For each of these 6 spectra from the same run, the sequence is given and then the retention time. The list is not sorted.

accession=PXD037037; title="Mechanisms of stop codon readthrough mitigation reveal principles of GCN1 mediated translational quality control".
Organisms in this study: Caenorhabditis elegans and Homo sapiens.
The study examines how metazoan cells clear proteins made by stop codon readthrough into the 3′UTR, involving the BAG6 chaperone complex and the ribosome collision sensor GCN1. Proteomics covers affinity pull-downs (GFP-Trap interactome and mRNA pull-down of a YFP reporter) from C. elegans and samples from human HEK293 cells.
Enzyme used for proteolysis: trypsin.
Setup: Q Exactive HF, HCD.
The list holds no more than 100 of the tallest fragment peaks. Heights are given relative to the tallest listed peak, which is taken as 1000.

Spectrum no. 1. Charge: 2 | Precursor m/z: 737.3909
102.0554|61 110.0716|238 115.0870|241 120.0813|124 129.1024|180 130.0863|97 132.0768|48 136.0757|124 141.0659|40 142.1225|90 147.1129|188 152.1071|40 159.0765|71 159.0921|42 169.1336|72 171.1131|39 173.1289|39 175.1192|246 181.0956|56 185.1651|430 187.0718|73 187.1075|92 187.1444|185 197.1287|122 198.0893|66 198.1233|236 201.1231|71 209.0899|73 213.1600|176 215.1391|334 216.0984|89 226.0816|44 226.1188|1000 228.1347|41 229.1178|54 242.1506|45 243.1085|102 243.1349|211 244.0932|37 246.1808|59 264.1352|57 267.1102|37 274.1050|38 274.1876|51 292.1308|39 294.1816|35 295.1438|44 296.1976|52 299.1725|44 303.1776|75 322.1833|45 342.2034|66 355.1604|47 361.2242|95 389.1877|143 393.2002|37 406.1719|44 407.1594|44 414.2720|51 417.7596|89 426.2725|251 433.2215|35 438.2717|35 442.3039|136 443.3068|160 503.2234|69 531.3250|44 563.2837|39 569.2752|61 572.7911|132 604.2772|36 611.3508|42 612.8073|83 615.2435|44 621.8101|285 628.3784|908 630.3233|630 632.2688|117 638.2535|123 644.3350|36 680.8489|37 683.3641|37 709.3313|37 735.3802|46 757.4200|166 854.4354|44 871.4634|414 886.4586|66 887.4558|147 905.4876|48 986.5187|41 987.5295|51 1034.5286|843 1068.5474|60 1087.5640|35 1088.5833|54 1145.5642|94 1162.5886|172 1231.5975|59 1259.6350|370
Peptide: LTPQYNEPGLSVR - very high, 99%
Ions assigned:
175.1192	y1
274.1876	y2
531.3250	y5
628.3784	y6
757.4200	y7
871.4634	y8
1034.5286	y9
1162.5886	y10
1259.6350	y11
630.3233	y11 2+
680.8489	y12 2+
215.1391	b2
611.3508	y6-NH3
854.4354	y8-NH3
1145.5642	y10-NH3
572.7911	y10-H2O 2+
621.8101	y11-NH3 2+
197.1287	b2-H2O
294.1816	b3-H2O
187.1444	a2
171.1131	GL internal
173.1289	LS-CO internal
187.1075	SV internal
198.1233	PQ-CO internal
201.1231	LS internal
216.0984	NE-CO internal
226.0816	NE-H2O internal
226.1188	PQ internal
244.0932	NE internal
264.1352	QY-CO internal
292.1308	QY internal
406.1719	QYN internal
407.1594	YNE internal
503.2234	PQYN internal
632.2688	PQYNE internal
102.0554	imm. E
136.0757	imm. Y
tR = 82.8 min

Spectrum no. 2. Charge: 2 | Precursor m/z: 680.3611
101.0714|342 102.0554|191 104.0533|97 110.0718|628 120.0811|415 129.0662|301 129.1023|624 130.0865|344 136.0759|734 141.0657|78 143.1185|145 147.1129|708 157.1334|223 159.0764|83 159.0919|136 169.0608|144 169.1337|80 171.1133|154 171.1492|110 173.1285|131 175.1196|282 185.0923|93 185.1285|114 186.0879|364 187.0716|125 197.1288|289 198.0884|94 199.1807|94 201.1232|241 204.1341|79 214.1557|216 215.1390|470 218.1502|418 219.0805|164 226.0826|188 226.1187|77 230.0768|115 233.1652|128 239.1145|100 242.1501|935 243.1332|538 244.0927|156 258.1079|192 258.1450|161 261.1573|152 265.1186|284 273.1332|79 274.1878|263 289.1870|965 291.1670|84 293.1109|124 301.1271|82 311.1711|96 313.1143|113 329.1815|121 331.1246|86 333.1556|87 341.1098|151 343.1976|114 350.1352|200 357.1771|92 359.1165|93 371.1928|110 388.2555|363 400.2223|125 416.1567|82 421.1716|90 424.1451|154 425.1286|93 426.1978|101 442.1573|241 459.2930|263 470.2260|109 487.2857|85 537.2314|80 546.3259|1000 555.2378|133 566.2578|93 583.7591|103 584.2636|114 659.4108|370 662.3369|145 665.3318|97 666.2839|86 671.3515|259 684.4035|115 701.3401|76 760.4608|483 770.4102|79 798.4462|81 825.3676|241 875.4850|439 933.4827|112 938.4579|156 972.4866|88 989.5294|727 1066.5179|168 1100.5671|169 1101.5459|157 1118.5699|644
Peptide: GAIENDTISAVAAK - very high, 99%
Ions assigned:
147.1129	y1
218.1502	y2
289.1870	y3
388.2555	y4
459.2930	y5
546.3259	y6
659.4108	y7
760.4608	y8
875.4850	y9
989.5294	y10
1118.5699	y11
129.0662	b2
242.1501	b3
371.1928	b4
129.1023	y1-H2O
130.0865	y1-NH3
201.1232	y2-NH3
1100.5671	y11-H2O
1101.5459	y11-NH3
101.0714	a2
214.1557	a3
343.1976	a4
671.3515	parent-H2O 2+
141.0657	SA-H2O internal
143.1185	AV-CO internal
157.1334	AI-CO internal
159.0764	SA internal
171.1133	AV internal
185.1285	AI internal
197.1288	TI-H2O internal
215.1390	TI internal
226.0826	EN-H2O internal
230.0768	ND internal
243.1332	IE internal
244.0927	EN internal
258.1450	SAV internal
313.1143	NDT-H2O internal
329.1815	SAVA internal
331.1246	NDT internal
357.1771	IEN internal
102.0554	imm. E
tR = 75.6 min

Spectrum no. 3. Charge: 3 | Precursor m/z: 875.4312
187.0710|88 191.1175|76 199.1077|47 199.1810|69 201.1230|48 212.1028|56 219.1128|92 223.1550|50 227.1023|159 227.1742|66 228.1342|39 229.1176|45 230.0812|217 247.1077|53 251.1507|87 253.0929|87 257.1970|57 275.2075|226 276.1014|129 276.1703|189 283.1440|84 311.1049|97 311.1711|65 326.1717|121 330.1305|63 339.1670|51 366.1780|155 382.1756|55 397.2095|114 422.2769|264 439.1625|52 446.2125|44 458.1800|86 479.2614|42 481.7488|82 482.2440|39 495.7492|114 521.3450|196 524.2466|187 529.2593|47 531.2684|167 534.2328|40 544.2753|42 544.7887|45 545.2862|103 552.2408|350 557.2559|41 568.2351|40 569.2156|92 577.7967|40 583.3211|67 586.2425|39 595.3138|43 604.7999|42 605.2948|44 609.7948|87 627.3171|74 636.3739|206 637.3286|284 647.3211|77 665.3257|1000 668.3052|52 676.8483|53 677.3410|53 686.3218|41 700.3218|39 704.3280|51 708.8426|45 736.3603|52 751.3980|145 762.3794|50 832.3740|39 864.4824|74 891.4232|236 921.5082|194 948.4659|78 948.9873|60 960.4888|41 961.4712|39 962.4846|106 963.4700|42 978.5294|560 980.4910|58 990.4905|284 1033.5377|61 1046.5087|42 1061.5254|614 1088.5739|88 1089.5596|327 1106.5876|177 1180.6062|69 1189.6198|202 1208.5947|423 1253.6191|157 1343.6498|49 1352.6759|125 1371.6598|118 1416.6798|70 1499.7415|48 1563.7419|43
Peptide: GELDHLPEVAFYM[+15.9949]QGGIDDVFKK - very high, 99%
Ions assigned:
275.2075	y2
422.2769	y3
521.3450	y4
636.3739	y5
751.3980	y6
864.4824	y7
921.5082	y8
978.5294	y9
1106.5876	y10
1253.6191	y11
627.3171	y11 2+
1416.6798	y12
708.8426	y12 2+
1563.7419	y13
980.4910	y17 2+
187.0710	b2
552.2408	b5
665.3257	b6
762.3794	b7
891.4232	b8
446.2125	b8 2+
990.4905	b9
495.7492	b9 2+
1061.5254	b10
531.2684	b10 2+
1208.5947	b11
604.7999	b11 2+
1371.6598	b12
257.1970	y2-H2O
1088.5739	y10-H2O
1089.5596	y10-NH3
544.7887	y10-H2O 2+
545.2862	y10-NH3 2+
1189.6198	y11-CH4SO
595.3138	y11-CH4SO 2+
676.8483	y12-CH4SO 2+
534.2328	b5-H2O
647.3211	b6-H2O
524.2466	a5
637.3286	a6
1033.5377	a10
1180.6062	a11
191.1175	AF-CO internal
199.1077	PE-CO internal
201.1230	LD-CO internal
219.1128	AF internal
223.1550	HL-CO internal
227.1023	PE internal
228.1342	GGI internal
229.1176	LD internal
251.1507	HL internal
253.0929	DH internal
276.1014	M[+15.9949]Q internal
276.1703	FK internal
311.1049	YM[+15.9949] internal
326.1717	PEV internal
330.1305	DDV internal
366.1780	LDH internal
382.1756	AFY internal
397.2095	PEVA internal
439.1625	YM[+15.9949]Q internal
479.2614	LDHL internal
544.2753	PEVAF internal
tR = 140.8 min

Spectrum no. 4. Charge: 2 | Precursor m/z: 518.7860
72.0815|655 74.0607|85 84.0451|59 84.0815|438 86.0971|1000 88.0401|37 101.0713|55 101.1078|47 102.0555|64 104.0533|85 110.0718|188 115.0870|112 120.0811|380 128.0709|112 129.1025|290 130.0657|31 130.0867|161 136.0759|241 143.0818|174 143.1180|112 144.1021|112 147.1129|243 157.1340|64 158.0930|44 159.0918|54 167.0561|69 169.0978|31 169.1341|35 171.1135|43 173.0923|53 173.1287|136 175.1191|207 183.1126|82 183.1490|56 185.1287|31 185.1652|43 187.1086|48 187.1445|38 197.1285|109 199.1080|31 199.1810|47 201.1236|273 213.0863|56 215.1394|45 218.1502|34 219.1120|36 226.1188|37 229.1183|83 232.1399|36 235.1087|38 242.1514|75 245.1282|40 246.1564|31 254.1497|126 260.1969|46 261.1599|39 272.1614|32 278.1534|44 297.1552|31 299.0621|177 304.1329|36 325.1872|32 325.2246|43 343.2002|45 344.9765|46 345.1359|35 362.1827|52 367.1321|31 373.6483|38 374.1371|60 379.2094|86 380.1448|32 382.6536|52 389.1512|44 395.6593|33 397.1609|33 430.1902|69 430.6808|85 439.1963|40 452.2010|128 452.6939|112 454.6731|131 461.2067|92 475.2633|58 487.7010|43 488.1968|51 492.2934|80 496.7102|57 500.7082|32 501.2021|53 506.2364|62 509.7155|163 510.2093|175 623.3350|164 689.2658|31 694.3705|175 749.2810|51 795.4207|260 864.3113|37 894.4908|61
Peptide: AAVTAMLFGR - very high, 99%
Ions assigned:
175.1191	y1
232.1399	y2
379.2094	y3
492.2934	y4
623.3350	y5
694.3705	y6
795.4207	y7
894.4908	y8
143.0818	b2
242.1514	b3
343.2002	b4
158.0930	y1-NH3
362.1827	y3-NH3
475.2633	y4-NH3
325.1872	b4-H2O
115.0870	a2
254.1497	AVT-H2O internal
272.1614	AVT internal
304.1329	TAM internal
72.0815	imm. V
74.0607	imm. T
86.0971	imm. L/I
104.0533	imm. M
120.0811	imm. F
tR = 117.2 min

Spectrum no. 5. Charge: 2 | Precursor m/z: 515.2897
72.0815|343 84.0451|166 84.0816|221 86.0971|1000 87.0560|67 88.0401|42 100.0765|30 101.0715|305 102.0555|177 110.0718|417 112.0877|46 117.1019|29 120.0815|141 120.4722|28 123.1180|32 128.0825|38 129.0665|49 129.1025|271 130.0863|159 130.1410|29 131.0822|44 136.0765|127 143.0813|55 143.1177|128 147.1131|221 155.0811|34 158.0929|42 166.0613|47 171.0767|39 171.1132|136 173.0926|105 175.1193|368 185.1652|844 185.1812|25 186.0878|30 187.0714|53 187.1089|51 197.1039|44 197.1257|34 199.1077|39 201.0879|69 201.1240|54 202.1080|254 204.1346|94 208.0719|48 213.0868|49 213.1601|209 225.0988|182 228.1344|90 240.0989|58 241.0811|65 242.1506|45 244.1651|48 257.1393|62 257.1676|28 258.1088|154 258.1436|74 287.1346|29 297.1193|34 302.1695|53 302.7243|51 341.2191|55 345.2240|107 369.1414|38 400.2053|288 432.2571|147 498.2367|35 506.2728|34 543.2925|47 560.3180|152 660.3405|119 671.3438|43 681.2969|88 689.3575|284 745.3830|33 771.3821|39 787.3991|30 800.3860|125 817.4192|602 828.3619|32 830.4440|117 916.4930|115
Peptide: IVQEQSGLR - very high, 99%
Ions assigned:
175.1193	y1
345.2240	y3
432.2571	y4
560.3180	y5
689.3575	y6
817.4192	y7
916.4930	y8
213.1601	b2
341.2191	b3
158.0929	y1-NH3
543.2925	y5-NH3
671.3438	y6-H2O
800.3860	y7-NH3
400.2053	y7-H2O 2+
185.1652	a2
143.1177	GL-CO internal
171.1132	GL internal
228.1344	VQ internal
240.0989	QE-H2O internal
258.1088	QE internal
258.1436	SGL internal
72.0815	imm. V
84.0451	imm. E-H2O
86.0971	imm. L/I
101.0715	imm. Q
102.0555	imm. E
112.0877	imm. R-NH3
tR = 29.8 min

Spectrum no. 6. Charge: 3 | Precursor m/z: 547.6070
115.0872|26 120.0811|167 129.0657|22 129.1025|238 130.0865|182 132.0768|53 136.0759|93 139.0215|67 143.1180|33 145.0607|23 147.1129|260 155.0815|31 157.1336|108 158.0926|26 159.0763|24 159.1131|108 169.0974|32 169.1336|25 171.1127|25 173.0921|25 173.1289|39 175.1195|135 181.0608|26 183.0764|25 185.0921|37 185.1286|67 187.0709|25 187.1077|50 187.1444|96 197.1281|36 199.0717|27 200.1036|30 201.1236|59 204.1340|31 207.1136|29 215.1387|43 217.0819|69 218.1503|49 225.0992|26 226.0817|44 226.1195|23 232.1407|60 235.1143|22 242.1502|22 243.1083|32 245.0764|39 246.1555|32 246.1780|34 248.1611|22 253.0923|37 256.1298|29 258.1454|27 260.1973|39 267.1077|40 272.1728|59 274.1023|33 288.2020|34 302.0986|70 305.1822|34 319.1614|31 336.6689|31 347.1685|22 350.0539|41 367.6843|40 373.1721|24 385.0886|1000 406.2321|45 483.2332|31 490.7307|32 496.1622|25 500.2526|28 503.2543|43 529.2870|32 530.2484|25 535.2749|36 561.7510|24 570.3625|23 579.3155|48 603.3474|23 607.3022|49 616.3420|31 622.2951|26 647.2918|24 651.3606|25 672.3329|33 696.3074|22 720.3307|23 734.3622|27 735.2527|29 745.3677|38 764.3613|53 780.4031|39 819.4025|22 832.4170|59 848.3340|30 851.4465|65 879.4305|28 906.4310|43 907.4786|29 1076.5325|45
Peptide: IAQDHGISFHETSAK - very high, 99%
Ions assigned:
147.1129	y1
218.1503	y2
305.1822	y3
406.2321	y4
535.2749	y5
672.3329	y6
336.6689	y6 2+
819.4025	y7
906.4310	y8
1076.5325	y10
607.3022	y11 2+
764.3613	y14 2+
185.1286	b2
622.2951	b6
129.1025	y1-H2O
130.0865	y1-NH3
201.1236	y2-NH3
720.3307	y13-NH3 2+
157.1336	a2
258.1454	GIS internal
120.0811	imm. F
tR = 40.4 min